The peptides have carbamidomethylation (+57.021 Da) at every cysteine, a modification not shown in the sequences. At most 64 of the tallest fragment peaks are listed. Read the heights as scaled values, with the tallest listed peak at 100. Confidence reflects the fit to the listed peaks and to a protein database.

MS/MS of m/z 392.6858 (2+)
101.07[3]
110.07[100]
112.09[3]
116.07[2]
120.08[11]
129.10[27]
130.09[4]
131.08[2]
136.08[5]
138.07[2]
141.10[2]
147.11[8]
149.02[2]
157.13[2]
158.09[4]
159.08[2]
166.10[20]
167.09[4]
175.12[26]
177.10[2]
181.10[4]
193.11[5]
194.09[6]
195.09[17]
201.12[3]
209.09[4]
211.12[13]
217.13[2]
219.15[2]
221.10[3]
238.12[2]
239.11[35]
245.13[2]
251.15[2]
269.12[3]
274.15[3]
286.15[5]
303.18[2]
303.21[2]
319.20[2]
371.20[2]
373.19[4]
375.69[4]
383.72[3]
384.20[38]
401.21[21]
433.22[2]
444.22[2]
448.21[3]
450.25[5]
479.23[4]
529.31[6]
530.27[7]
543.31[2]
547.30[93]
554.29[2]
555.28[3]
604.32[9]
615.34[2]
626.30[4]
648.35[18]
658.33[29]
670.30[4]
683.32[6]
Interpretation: TGFCTAK, 0.90
PTMs: only the fixed ones; Theoretical neutral mass: 783.3585 Da; Error: -1.9 ppm; Matched intensity: 12%; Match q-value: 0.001; Protein match: Polyamine-transporting ATPase 13A2 (Atp13a2, Q9CTG6); Species: Mus musculus; Precursor neutral mass: 783.357 Da; Stretches of unproven order: T5-A6
Assignments:
- y1, 147.11
- y3, 319.20
- y4, 479.23
- y5, 626.30
- y6, 683.32
- b2, 159.08
- y1-H2O, 129.10
- y1-NH3, 130.09
- y2-NH3, 201.12
- a2, 131.08
- Imm-F, 120.08

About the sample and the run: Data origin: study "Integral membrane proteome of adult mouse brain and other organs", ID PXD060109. The sample originates from Mus musculus. Sample details: genotype: wild type; material: spleen; extract: integral membrane fraction (carbonate-extracted); time: adult. The sample was digested using trypsin.